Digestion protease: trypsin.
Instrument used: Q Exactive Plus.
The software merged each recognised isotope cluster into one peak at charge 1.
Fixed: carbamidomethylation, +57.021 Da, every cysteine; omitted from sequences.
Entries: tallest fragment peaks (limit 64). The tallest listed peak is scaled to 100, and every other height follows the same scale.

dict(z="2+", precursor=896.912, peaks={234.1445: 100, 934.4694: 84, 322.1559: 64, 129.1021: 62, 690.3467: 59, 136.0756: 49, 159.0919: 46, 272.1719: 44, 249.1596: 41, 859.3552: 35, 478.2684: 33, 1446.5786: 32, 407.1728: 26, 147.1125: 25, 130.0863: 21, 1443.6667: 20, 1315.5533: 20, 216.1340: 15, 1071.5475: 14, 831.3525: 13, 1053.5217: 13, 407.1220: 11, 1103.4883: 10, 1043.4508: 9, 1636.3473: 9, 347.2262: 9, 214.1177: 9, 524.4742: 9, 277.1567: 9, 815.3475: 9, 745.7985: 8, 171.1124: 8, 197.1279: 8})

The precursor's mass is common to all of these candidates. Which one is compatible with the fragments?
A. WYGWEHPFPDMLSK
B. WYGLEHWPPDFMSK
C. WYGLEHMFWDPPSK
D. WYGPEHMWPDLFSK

A, peptide WYGWEHPFPDMLSK. Compare the matched b and y ions: 12 for A, 4 for B, 4 for C and 4 for D.

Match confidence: confident, 99%
Interpreted peaks:
- y1-H2O, 129.10
- y1-NH3, 130.09
- immonium Y, 136.08
- y1, 147.11
- immonium W, 159.09
- y2-H2O, 216.13
- y2, 234.14
- a2, 322.16
- y3, 347.23
- b3, 407.17
- y4, 478.27
- y6, 690.35
- a6, 831.35
- b6, 859.36
- y8, 934.47
- y9-H2O, 1053.52
- b8, 1103.49
- b10, 1315.55
- y12, 1443.67
- b11, 1446.58